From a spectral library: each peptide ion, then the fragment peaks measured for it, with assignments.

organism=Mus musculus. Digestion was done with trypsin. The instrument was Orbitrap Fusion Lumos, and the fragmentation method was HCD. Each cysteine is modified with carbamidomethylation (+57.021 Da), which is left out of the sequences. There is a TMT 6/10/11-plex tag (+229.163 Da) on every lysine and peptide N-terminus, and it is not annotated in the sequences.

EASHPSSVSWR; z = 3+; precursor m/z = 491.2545
120.0805: 509
157.0968: 1121 (internal PS-CO)
158.0920: 453 (y1-NH3)
159.0914: 755 (W immonium)
167.0813: 284 (internal PS-H2O)
175.1186: 1609 (y1)
178.1983: 739
178.2049: 1516
183.1124: 403
184.0965: 591
185.0917: 651 (internal PS)
213.6490: 322
230.1698: 2349 (intact tag)
246.1235: 352 (internal SW-CO)
254.1134: 684 (internal PSS-H2O)
255.1674: 381
272.1239: 668 (internal PSS)
274.1184: 578 (internal SW)
285.1938: 322
287.1668: 293
301.2431: 570
313.6764: 1949
327.6739: 472 (b4(2+))
329.2384: 1392
331.2174: 594 (a1)
344.1712: 725 (y2-NH3)
359.2127: 2367 (b1)
361.1983: 356 (y2)
376.2756: 2311
393.2245: 306
402.2549: 881 (a2)
409.7112: 282 (y7(2+))
410.7423: 519
430.2497: 4656 (b2)
431.2036: 814 (y3-NH3)
447.3123: 311
448.2299: 1243 (y3)
452.6005: 344
458.6043: 1418
464.6070: 638
473.2905: 290
473.3285: 427
487.2709: 382
489.2870: 2549 (a3)
499.2714: 2286 (b3-H2O)
508.7740: 284
517.2817: 9648 (b3)
547.2989: 969 (y4)
573.3265: 797
608.3351: 660
609.3923: 389
626.3459: 3708 (a4)
634.3305: 3691 (y5)
636.3295: 556 (b4-H2O)
654.3407: 2123 (b4)
656.3672: 313
673.3903: 977
703.3513: 886 (y6-H2O)
721.3628: 10000 (y6)
731.3464: 553
737.3887: 545
800.4054: 952 (y7-H2O)
801.3951: 343 (y7-NH3)
818.4156: 6367 (y7)
Reliability: almost certain

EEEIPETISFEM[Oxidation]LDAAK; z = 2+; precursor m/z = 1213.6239
173.1495: 153
178.1999: 1079
178.2065: 422
227.1025: 203 (internal PE)
230.1701: 1909 (intact tag)
310.1399: 406 (internal PET-H2O)
328.1505: 471 (internal PET)
331.2180: 461 (a1)
359.2130: 990 (b1)
376.2759: 1681 (y1)
423.2244: 142
441.2346: 139 (internal IPET)
447.3131: 1063 (y2)
460.2608: 602 (a2)
488.2558: 2058 (b2)
510.2567: 156
518.3503: 3220 (y3)
589.3034: 2301 (a3)
616.2960: 303
617.2681: 141
617.2982: 10000 (b3)
633.3771: 1089 (y4)
702.3876: 2139 (a4)
712.3729: 153 (b4-H2O)
730.3824: 5435 (b4)
746.4611: 615 (y5)
804.3769: 159
827.4355: 266 (b5)
829.4983: 1141 (y6-CH4SO)
928.4828: 326 (a6)
940.5294: 159
956.4778: 1000 (b6)
958.5405: 651 (y7-CH4SO)
1013.5025: 146
1039.5154: 532 (b7-H2O)
1057.5253: 1027 (b7)
1105.6082: 756 (y8-CH4SO)
1115.5249: 167
1138.6063: 255
1146.5850: 369
1152.5981: 391 (b8-H2O)
1170.6091: 720 (b8)
1172.6199: 408
1174.6304: 148
1181.6249: 2708 (p-CH4SO(2+))
1192.6407: 1688 (y9-CH4SO)
1226.6323: 150
1227.6373: 180
1239.6298: 197 (b9-H2O)
1256.6382: 206 (y9)
1257.6398: 441 (b9)
1305.7252: 488 (y10-CH4SO)
1376.7164: 248 (a10)
1386.6998: 251 (b10-H2O)
1404.7089: 256 (b10)
1406.7728: 576 (y11-CH4SO)
1533.7513: 471 (b11)
1535.8132: 196 (y12-CH4SO)
1562.7898: 187
1614.8564: 352
1632.8674: 3042 (y13-CH4SO)
1696.8655: 450 (y13)
1745.9530: 244 (y14-CH4SO)
1844.8983: 315 (b14-CH4SO)
Reliability: almost certain

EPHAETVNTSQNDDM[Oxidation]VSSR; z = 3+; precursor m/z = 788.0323
148.0053: 694
148.0148: 730
148.0227: 696
152.0566: 1526
158.5463: 617
178.2028: 10000
181.2737: 546
189.0281: 575
189.0616: 601
213.0707: 612
223.8572: 685
230.1709: 693 (intact tag)
243.8008: 671
271.2812: 627
283.1684: 5654
286.2515: 637
297.1661: 8125 (b3(2+))
301.2530: 746
332.6845: 2452 (b4(2+))
349.1839: 795 (y3)
359.2130: 2883 (b1)
370.5671: 735
383.2082: 760
387.7556: 666
397.2061: 6074 (b5(2+))
425.7160: 1316
427.6212: 776
438.7248: 8062 (b6-H2O(2+))
447.7300: 3853 (b6(2+))
448.2528: 1054 (y4)
456.2656: 1247 (b2)
483.2669: 908
488.2599: 1639 (b7-H2O(2+))
531.2892: 1790 (y5-CH4SO)
565.3300: 903 (a3)
593.3251: 2869 (b3)
595.8040: 1057 (b9-H2O(2+))
612.4431: 732
629.1957: 707
646.3172: 1195 (y6-CH4SO)
664.3611: 1156 (b4)
710.3975: 934
738.3627: 2549
749.3522: 781
752.3623: 3030
761.1625: 855
761.3411: 1360 (y7-CH4SO)
773.8819: 1918
785.0196: 683
793.4012: 1304 (b5)
875.3873: 1808 (y8-CH4SO)
894.4521: 1274 (b6)
939.3823: 1541 (y8)
986.4241: 1138
1003.4471: 1180 (y9-CH4SO)
1090.4781: 1924 (y10-CH4SO)
1104.5261: 788
1154.4767: 1450 (y10)
1191.5179: 922 (y11-CH4SO)
1255.5209: 959 (y11)
1288.5397: 1553
1295.7919: 840
1305.5668: 2064 (y12-CH4SO)
1489.6066: 767
Reliability: almost certain

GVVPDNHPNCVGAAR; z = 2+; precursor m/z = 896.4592
138.0549: 375
145.2875: 260
152.0565: 439
175.1187: 1147 (y1)
178.2024: 2620
212.1030: 284 (internal PN)
230.1699: 1467 (intact tag)
259.1969: 336 (a1)
287.1914: 2275 (b1)
327.1299: 305 (internal PDN)
358.2651: 4055 (a2)
372.1338: 707 (internal PNC)
374.2146: 440 (y4)
380.1936: 249
385.2755: 296
386.2599: 7402 (b2)
436.1929: 602
457.3334: 1615 (a3)
460.7609: 428
464.1884: 569 (internal PDNH)
471.2018: 425 (internal PNCV)
485.3284: 5361 (b3)
614.8153: 416
633.3123: 553 (y6)
646.3240: 674
654.2984: 614 (y12(2+))
660.3208: 386 (b10(2+))
697.4077: 2219 (b5)
730.3287: 531 (y7-NH3)
738.3682: 600 (b12(2+))
747.3564: 264 (y7)
773.8839: 311 (b13(2+))
784.3768: 466
809.4024: 314 (b14(2+))
811.4504: 1465 (b6)
827.3821: 939 (y8-NH3)
844.4088: 5483 (y8)
844.4695: 264
887.9467: 1052 (p-NH3(2+))
904.5178: 283
920.5144: 958 (a7)
948.5089: 1359 (b7)
964.4415: 265 (y9-NH3)
981.4679: 1512 (y9)
1062.4434: 315
1078.4851: 941 (y10-NH3)
1095.5106: 7109 (y10)
1133.4778: 559
1210.5387: 812 (y11)
1247.5590: 345
1289.5841: 477 (y12-H2O)
1290.5651: 1768 (y12-NH3)
1307.5903: 10000 (y12)
1389.6235: 271 (y13-NH3)
1406.6571: 1719 (y13)
1505.7305: 408 (y14)
1562.7474: 938
1616.7581: 476
1619.7704: 657
1633.7830: 1636
1634.7839: 2188
1636.7957: 1428
1637.7931: 2217
1677.9639: 246
Reliability: almost certain

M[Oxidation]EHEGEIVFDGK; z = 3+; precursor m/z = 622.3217
120.0807: 1279 (F immonium)
175.1188: 337
178.1994: 833
178.2061: 539
185.1646: 260
187.0712: 307 (internal EG)
219.1491: 245
230.1700: 1614 (intact tag)
276.1606: 645
288.2031: 266
290.1580: 579
308.1598: 1614
316.1142: 271 (internal EGE)
322.1572: 1351 (b3(2+))
354.6796: 1007
372.6814: 510
376.2758: 1660 (y1)
383.1904: 2148
386.6786: 2147 (b4(2+))
415.1895: 2908 (b5(2+))
433.2975: 5405 (y2)
433.7142: 1552
438.7063: 316
442.2499: 699 (b2-CH4SO)
447.7117: 4187
465.7134: 2922
470.7055: 361 (b6-H2O(2+))
473.3287: 1848
479.7109: 10000 (b6(2+))
481.2507: 298
490.2568: 597
504.2540: 977
506.2487: 511 (b2)
522.2553: 1416
536.2534: 1263 (b7(2+))
544.3661: 452
545.2774: 308
548.3245: 3657 (y3)
579.3090: 1282 (b3-CH4SO)
627.4030: 237
642.2961: 262
643.3074: 1214 (b3)
648.3560: 468
660.3041: 2448
677.3809: 239 (y4-H2O)
695.3929: 6479 (y4)
708.3519: 550 (b4-CH4SO)
728.4149: 344
757.3552: 374
765.3735: 506 (b5-CH4SO)
789.4312: 306
794.4615: 2852 (y5)
838.4877: 468
866.4213: 637
894.4160: 1947 (b6-CH4SO)
907.5461: 400 (y6)
930.4169: 279 (a6)
956.5255: 451
958.4144: 1564 (b6)
1007.5001: 327 (b7-CH4SO)
1026.4591: 348
1071.5009: 232 (b7)
1085.5957: 296
1086.5920: 428
Reliability: almost certain

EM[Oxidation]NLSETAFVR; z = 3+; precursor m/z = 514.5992
120.0807: 4800 (F immonium)
140.0706: 576
158.0924: 576 (y1-NH3)
175.1189: 3293 (y1)
178.2019: 2274
183.1127: 484
185.0919: 539
189.0869: 603 (internal SE-CO)
195.0764: 612
198.6259: 514
203.1025: 480
213.0870: 1121
217.0819: 580 (internal SE)
219.1492: 846 (internal FV-CO)
221.1284: 492
230.1702: 1591 (intact tag)
247.1339: 606
247.1440: 488 (internal FV)
249.1232: 707
253.6277: 745
256.1392: 512
257.1608: 1246 (y2-NH3)
269.6448: 552
274.1874: 868 (y2)
277.1184: 731
278.6503: 1052
279.1335: 667
283.2379: 556
288.1387: 1046
303.6762: 502
312.6814: 1759
320.1603: 559 (internal TAF)
331.2184: 585 (a1)
359.2130: 3149 (b1)
370.1950: 723
371.1562: 810
376.2758: 3040
387.1803: 1005
404.2294: 850 (y3-NH3)
421.2560: 2217 (y3)
442.2499: 1267 (b2-CH4SO)
492.2931: 2500 (y4)
506.2482: 4146 (b2)
523.3442: 4236
528.2982: 1858
556.2929: 4109 (b3-CH4SO)
592.2961: 3093 (y10(2+))
593.3407: 4233 (y5)
620.2910: 10000 (b3)
634.3763: 975
641.3805: 607
652.3868: 2539
669.3763: 486 (b4-CH4SO)
704.3725: 996 (y6-H2O)
705.3770: 1775 (a4)
722.3829: 3157 (y6)
733.3748: 783 (b4)
734.3776: 835
791.4048: 1045 (y7-H2O)
792.4066: 1384
799.4550: 1085
803.3958: 493
809.4148: 5869 (y7)
810.4178: 7490
Reliability: almost certain